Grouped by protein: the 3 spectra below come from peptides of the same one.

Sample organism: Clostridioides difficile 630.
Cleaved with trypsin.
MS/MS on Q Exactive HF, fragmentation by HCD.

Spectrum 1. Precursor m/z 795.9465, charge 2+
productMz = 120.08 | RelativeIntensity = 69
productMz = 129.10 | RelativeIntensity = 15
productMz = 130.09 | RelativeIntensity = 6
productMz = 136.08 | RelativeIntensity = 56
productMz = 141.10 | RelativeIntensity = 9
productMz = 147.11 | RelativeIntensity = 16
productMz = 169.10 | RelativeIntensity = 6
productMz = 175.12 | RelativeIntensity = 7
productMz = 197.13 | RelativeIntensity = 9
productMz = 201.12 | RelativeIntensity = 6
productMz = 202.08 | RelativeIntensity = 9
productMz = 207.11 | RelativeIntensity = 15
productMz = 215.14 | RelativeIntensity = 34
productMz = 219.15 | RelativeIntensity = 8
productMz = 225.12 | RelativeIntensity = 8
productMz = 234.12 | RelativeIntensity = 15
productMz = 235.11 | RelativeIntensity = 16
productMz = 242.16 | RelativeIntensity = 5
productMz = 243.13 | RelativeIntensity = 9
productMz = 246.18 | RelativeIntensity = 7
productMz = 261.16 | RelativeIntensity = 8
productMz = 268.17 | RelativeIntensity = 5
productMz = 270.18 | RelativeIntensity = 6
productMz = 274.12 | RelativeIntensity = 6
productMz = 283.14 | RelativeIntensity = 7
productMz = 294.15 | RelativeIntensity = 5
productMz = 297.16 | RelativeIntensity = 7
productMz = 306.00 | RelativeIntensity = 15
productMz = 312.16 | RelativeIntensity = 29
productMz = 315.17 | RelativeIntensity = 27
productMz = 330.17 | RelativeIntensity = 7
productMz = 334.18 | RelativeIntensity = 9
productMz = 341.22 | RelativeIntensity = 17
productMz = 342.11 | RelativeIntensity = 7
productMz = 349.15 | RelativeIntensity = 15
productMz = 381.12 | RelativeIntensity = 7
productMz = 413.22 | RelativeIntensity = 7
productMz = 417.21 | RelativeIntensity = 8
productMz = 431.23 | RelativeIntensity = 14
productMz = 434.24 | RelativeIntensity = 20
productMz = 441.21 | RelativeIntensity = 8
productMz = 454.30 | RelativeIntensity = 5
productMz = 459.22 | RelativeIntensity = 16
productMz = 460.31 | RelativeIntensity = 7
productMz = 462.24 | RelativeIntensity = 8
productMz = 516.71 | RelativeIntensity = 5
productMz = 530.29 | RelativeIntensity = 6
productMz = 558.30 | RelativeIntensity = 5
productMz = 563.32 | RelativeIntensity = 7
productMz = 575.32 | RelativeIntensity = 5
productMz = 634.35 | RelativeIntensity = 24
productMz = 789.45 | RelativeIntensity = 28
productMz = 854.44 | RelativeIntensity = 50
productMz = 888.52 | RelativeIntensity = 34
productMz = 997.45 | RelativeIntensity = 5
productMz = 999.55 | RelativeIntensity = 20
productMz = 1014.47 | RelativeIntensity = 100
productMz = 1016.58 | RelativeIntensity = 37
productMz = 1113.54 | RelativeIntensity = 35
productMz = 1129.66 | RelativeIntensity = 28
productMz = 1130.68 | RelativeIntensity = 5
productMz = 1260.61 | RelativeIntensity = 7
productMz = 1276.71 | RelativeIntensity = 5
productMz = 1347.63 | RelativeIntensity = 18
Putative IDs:
1) LSNFLQVNNTTIVK, almost certain
Interpreted peaks:
productMz = 120.08 | RelativeIntensity = 69 | label = imm(F)
productMz = 129.10 | RelativeIntensity = 15 | label = y1-H2O
productMz = 130.09 | RelativeIntensity = 6 | label = y1-NH3
productMz = 136.08 | RelativeIntensity = 56 | label = ?
productMz = 141.10 | RelativeIntensity = 9 | label = ?
productMz = 147.11 | RelativeIntensity = 16 | label = y1
productMz = 169.10 | RelativeIntensity = 6 | label = ?
productMz = 175.12 | RelativeIntensity = 7 | label = ?
productMz = 197.13 | RelativeIntensity = 9 | label = ?
productMz = 201.12 | RelativeIntensity = 6 | label = b2
productMz = 202.08 | RelativeIntensity = 9 | label = ?
productMz = 207.11 | RelativeIntensity = 15 | label = ?
productMz = 215.14 | RelativeIntensity = 34 | label = ?
productMz = 219.15 | RelativeIntensity = 8 | label = ?
productMz = 225.12 | RelativeIntensity = 8 | label = ?
productMz = 234.12 | RelativeIntensity = 15 | label = ?
productMz = 235.11 | RelativeIntensity = 16 | label = ?
productMz = 242.16 | RelativeIntensity = 5 | label = ?
productMz = 243.13 | RelativeIntensity = 9 | label = ?
productMz = 246.18 | RelativeIntensity = 7 | label = y2
productMz = 261.16 | RelativeIntensity = 8 | label = ?
productMz = 268.17 | RelativeIntensity = 5 | label = ?
productMz = 270.18 | RelativeIntensity = 6 | label = ?
productMz = 274.12 | RelativeIntensity = 6 | label = ?
productMz = 283.14 | RelativeIntensity = 7 | label = ?
productMz = 294.15 | RelativeIntensity = 5 | label = ?
productMz = 297.16 | RelativeIntensity = 7 | label = b3-H2O
productMz = 306.00 | RelativeIntensity = 15 | label = ?
productMz = 312.16 | RelativeIntensity = 29 | label = ?
productMz = 315.17 | RelativeIntensity = 27 | label = b3
productMz = 330.17 | RelativeIntensity = 7 | label = ?
productMz = 334.18 | RelativeIntensity = 9 | label = ?
productMz = 341.22 | RelativeIntensity = 17 | label = int(LQV)
productMz = 342.11 | RelativeIntensity = 7 | label = ?
productMz = 349.15 | RelativeIntensity = 15 | label = int(SNF)
productMz = 381.12 | RelativeIntensity = 7 | label = ?
productMz = 413.22 | RelativeIntensity = 7 | label = ?
productMz = 417.21 | RelativeIntensity = 8 | label = ?
productMz = 431.23 | RelativeIntensity = 14 | label = ?
productMz = 434.24 | RelativeIntensity = 20 | label = a4
productMz = 441.21 | RelativeIntensity = 8 | label = ?
productMz = 454.30 | RelativeIntensity = 5 | label = ?
productMz = 459.22 | RelativeIntensity = 16 | label = ?
productMz = 460.31 | RelativeIntensity = 7 | label = y4
productMz = 462.24 | RelativeIntensity = 8 | label = b4
productMz = 516.71 | RelativeIntensity = 5 | label = ?
productMz = 530.29 | RelativeIntensity = 6 | label = ?
productMz = 558.30 | RelativeIntensity = 5 | label = b5-NH3
productMz = 563.32 | RelativeIntensity = 7 | label = ?
productMz = 575.32 | RelativeIntensity = 5 | label = b5
productMz = 634.35 | RelativeIntensity = 24 | label = ?
productMz = 789.45 | RelativeIntensity = 28 | label = y7
productMz = 854.44 | RelativeIntensity = 50 | label = ?
productMz = 888.52 | RelativeIntensity = 34 | label = y8
productMz = 997.45 | RelativeIntensity = 5 | label = ?
productMz = 999.55 | RelativeIntensity = 20 | label = y9-NH3
productMz = 1014.47 | RelativeIntensity = 100 | label = ?
productMz = 1016.58 | RelativeIntensity = 37 | label = y9
productMz = 1113.54 | RelativeIntensity = 35 | label = ?
productMz = 1129.66 | RelativeIntensity = 28 | label = y10
productMz = 1130.68 | RelativeIntensity = 5 | label = ?
productMz = 1260.61 | RelativeIntensity = 7 | label = ?
productMz = 1276.71 | RelativeIntensity = 5 | label = ?
productMz = 1347.63 | RelativeIntensity = 18 | label = ?

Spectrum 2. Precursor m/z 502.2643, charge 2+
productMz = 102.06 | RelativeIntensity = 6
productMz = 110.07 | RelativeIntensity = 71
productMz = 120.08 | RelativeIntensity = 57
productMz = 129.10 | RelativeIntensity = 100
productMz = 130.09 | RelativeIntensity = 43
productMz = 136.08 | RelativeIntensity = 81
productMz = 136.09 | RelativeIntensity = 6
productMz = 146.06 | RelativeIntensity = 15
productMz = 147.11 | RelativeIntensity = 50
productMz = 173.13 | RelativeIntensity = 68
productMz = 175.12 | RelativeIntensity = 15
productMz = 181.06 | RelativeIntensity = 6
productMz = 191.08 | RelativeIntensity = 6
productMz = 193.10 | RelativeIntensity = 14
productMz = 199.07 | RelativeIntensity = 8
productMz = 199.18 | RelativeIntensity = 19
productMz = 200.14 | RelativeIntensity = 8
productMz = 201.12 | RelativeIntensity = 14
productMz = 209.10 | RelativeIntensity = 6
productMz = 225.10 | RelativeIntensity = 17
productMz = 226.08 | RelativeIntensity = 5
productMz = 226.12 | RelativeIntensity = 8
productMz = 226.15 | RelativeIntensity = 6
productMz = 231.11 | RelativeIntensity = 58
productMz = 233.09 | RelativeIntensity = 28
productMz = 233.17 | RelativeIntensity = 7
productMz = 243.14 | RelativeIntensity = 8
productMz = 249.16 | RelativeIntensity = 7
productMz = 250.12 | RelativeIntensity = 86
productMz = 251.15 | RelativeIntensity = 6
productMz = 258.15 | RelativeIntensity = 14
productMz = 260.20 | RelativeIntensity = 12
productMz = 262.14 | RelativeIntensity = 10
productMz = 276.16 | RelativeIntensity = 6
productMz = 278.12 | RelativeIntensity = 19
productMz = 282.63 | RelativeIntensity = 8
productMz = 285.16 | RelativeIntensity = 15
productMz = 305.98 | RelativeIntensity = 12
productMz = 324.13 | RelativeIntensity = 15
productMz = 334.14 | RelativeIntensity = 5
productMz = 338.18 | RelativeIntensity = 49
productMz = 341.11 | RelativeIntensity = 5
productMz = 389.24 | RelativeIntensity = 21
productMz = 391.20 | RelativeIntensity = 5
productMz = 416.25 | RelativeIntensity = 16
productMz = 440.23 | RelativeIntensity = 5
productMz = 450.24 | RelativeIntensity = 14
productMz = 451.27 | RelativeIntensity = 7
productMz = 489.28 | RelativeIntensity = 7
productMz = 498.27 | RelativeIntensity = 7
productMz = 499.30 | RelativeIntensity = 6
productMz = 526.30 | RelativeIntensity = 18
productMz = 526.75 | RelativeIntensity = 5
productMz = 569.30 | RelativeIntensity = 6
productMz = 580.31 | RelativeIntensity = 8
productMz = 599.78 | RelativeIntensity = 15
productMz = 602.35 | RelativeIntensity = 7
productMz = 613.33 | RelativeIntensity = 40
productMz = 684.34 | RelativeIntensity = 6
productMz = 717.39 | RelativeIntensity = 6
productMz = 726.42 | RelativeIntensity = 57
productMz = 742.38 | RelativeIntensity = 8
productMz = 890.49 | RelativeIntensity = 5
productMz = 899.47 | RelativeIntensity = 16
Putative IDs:
1) NYLSHIEK, almost certain
Interpreted peaks:
productMz = 102.06 | RelativeIntensity = 6 | label = imm(E)
productMz = 110.07 | RelativeIntensity = 71 | label = imm(H)
productMz = 120.08 | RelativeIntensity = 57 | label = ?
productMz = 129.10 | RelativeIntensity = 100 | label = y1-H2O
productMz = 130.09 | RelativeIntensity = 43 | label = y1-NH3
productMz = 136.08 | RelativeIntensity = 81 | label = imm(Y)
productMz = 136.09 | RelativeIntensity = 6 | label = ?
productMz = 146.06 | RelativeIntensity = 15 | label = ?
productMz = 147.11 | RelativeIntensity = 50 | label = y1
productMz = 173.13 | RelativeIntensity = 68 | label = ?
productMz = 175.12 | RelativeIntensity = 15 | label = ?
productMz = 181.06 | RelativeIntensity = 6 | label = ?
productMz = 191.08 | RelativeIntensity = 6 | label = ?
productMz = 193.10 | RelativeIntensity = 14 | label = ?
productMz = 199.07 | RelativeIntensity = 8 | label = ?
productMz = 199.18 | RelativeIntensity = 19 | label = ?
productMz = 200.14 | RelativeIntensity = 8 | label = ?
productMz = 201.12 | RelativeIntensity = 14 | label = ?
productMz = 209.10 | RelativeIntensity = 6 | label = ?
productMz = 225.10 | RelativeIntensity = 17 | label = ?
productMz = 226.08 | RelativeIntensity = 5 | label = ?
productMz = 226.12 | RelativeIntensity = 8 | label = ?
productMz = 226.15 | RelativeIntensity = 6 | label = ?
productMz = 231.11 | RelativeIntensity = 58 | label = ?
productMz = 233.09 | RelativeIntensity = 28 | label = ?
productMz = 233.17 | RelativeIntensity = 7 | label = ?
productMz = 243.14 | RelativeIntensity = 8 | label = ?
productMz = 249.16 | RelativeIntensity = 7 | label = ?
productMz = 250.12 | RelativeIntensity = 86 | label = a2
productMz = 251.15 | RelativeIntensity = 6 | label = ?
productMz = 258.15 | RelativeIntensity = 14 | label = y2-H2O
productMz = 260.20 | RelativeIntensity = 12 | label = ?
productMz = 262.14 | RelativeIntensity = 10 | label = ?
productMz = 276.16 | RelativeIntensity = 6 | label = y2
productMz = 278.12 | RelativeIntensity = 19 | label = b2
productMz = 282.63 | RelativeIntensity = 8 | label = ?
productMz = 285.16 | RelativeIntensity = 15 | label = ?
productMz = 305.98 | RelativeIntensity = 12 | label = ?
productMz = 324.13 | RelativeIntensity = 15 | label = ?
productMz = 334.14 | RelativeIntensity = 5 | label = ?
productMz = 338.18 | RelativeIntensity = 49 | label = int(LSH)
productMz = 341.11 | RelativeIntensity = 5 | label = ?
productMz = 389.24 | RelativeIntensity = 21 | label = y3
productMz = 391.20 | RelativeIntensity = 5 | label = b3
productMz = 416.25 | RelativeIntensity = 16 | label = ?
productMz = 440.23 | RelativeIntensity = 5 | label = ?
productMz = 450.24 | RelativeIntensity = 14 | label = ?
productMz = 451.27 | RelativeIntensity = 7 | label = int(LSHI)
productMz = 489.28 | RelativeIntensity = 7 | label = ?
productMz = 498.27 | RelativeIntensity = 7 | label = ?
productMz = 499.30 | RelativeIntensity = 6 | label = ?
productMz = 526.30 | RelativeIntensity = 18 | label = y4
productMz = 526.75 | RelativeIntensity = 5 | label = ?
productMz = 569.30 | RelativeIntensity = 6 | label = ?
productMz = 580.31 | RelativeIntensity = 8 | label = ?
productMz = 599.78 | RelativeIntensity = 15 | label = ?
productMz = 602.35 | RelativeIntensity = 7 | label = ?
productMz = 613.33 | RelativeIntensity = 40 | label = y5
productMz = 684.34 | RelativeIntensity = 6 | label = ?
productMz = 717.39 | RelativeIntensity = 6 | label = ?
productMz = 726.42 | RelativeIntensity = 57 | label = y6
productMz = 742.38 | RelativeIntensity = 8 | label = ?
productMz = 890.49 | RelativeIntensity = 5 | label = ?
productMz = 899.47 | RelativeIntensity = 16 | label = ?

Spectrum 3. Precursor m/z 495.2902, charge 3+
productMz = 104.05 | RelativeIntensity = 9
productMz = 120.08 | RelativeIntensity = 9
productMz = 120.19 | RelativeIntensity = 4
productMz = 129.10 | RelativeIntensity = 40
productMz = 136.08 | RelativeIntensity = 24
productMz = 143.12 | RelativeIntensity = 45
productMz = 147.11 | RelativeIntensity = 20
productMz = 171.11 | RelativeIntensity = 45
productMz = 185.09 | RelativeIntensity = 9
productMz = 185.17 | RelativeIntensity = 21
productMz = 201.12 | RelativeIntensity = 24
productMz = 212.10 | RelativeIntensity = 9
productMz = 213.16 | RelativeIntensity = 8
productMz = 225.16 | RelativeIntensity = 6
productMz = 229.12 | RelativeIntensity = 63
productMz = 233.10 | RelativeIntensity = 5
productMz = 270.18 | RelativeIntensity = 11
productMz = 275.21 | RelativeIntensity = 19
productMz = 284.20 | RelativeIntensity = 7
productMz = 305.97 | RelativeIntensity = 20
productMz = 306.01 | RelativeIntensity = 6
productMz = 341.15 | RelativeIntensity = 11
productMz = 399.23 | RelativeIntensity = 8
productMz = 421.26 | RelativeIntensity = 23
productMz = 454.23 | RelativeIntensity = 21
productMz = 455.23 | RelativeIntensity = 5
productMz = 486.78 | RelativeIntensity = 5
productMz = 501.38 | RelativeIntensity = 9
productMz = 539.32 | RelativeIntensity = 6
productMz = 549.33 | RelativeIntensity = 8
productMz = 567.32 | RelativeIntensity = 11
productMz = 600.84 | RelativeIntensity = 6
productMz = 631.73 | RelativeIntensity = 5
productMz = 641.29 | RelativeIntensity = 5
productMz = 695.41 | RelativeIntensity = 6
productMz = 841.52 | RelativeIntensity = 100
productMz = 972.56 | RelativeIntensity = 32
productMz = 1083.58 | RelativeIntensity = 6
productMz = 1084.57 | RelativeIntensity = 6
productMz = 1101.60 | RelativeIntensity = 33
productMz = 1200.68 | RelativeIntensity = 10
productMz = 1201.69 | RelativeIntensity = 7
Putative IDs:
1) IGIVEMPNELLKK, almost certain
Interpreted peaks:
productMz = 104.05 | RelativeIntensity = 9 | label = imm(M)
productMz = 120.08 | RelativeIntensity = 9 | label = ?
productMz = 120.19 | RelativeIntensity = 4 | label = ?
productMz = 129.10 | RelativeIntensity = 40 | label = y1-H2O
productMz = 136.08 | RelativeIntensity = 24 | label = ?
productMz = 143.12 | RelativeIntensity = 45 | label = a2
productMz = 147.11 | RelativeIntensity = 20 | label = y1
productMz = 171.11 | RelativeIntensity = 45 | label = b2
productMz = 185.09 | RelativeIntensity = 9 | label = ?
productMz = 185.17 | RelativeIntensity = 21 | label = int(IV-CO)
productMz = 201.12 | RelativeIntensity = 24 | label = int(VE-CO)
productMz = 212.10 | RelativeIntensity = 9 | label = int(PN)
productMz = 213.16 | RelativeIntensity = 8 | label = int(IV)
productMz = 225.16 | RelativeIntensity = 6 | label = ?
productMz = 229.12 | RelativeIntensity = 63 | label = int(VE)
productMz = 233.10 | RelativeIntensity = 5 | label = ?
productMz = 270.18 | RelativeIntensity = 11 | label = int(GIV)
productMz = 275.21 | RelativeIntensity = 19 | label = y2
productMz = 284.20 | RelativeIntensity = 7 | label = b3
productMz = 305.97 | RelativeIntensity = 20 | label = ?
productMz = 306.01 | RelativeIntensity = 6 | label = ?
productMz = 341.15 | RelativeIntensity = 11 | label = int(PNE)
productMz = 399.23 | RelativeIntensity = 8 | label = int(GIVE)
productMz = 421.26 | RelativeIntensity = 23 | label = y7++
productMz = 454.23 | RelativeIntensity = 21 | label = int(PNEL)
productMz = 455.23 | RelativeIntensity = 5 | label = ?
productMz = 486.78 | RelativeIntensity = 5 | label = y8++
productMz = 501.38 | RelativeIntensity = 9 | label = y4
productMz = 539.32 | RelativeIntensity = 6 | label = ?
productMz = 549.33 | RelativeIntensity = 8 | label = ?
productMz = 567.32 | RelativeIntensity = 11 | label = int(PNELL)
productMz = 600.84 | RelativeIntensity = 6 | label = y10++
productMz = 631.73 | RelativeIntensity = 5 | label = ?
productMz = 641.29 | RelativeIntensity = 5 | label = ?
productMz = 695.41 | RelativeIntensity = 6 | label = int(PNELLK)
productMz = 841.52 | RelativeIntensity = 100 | label = y7
productMz = 972.56 | RelativeIntensity = 32 | label = y8
productMz = 1083.58 | RelativeIntensity = 6 | label = y9-H2O
productMz = 1084.57 | RelativeIntensity = 6 | label = y9-NH3
productMz = 1101.60 | RelativeIntensity = 33 | label = y9
productMz = 1200.68 | RelativeIntensity = 10 | label = y10
productMz = 1201.69 | RelativeIntensity = 7 | label = ?

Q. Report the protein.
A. Aminotransferase (CD630_10700, Q18AR9).

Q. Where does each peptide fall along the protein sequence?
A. LSNFLQVNNTTIVK (47-60), IGIVEMPNELLKK (319-331), NYLSHIEK (362-369).

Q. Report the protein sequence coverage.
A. 7% (35 of 484 residues).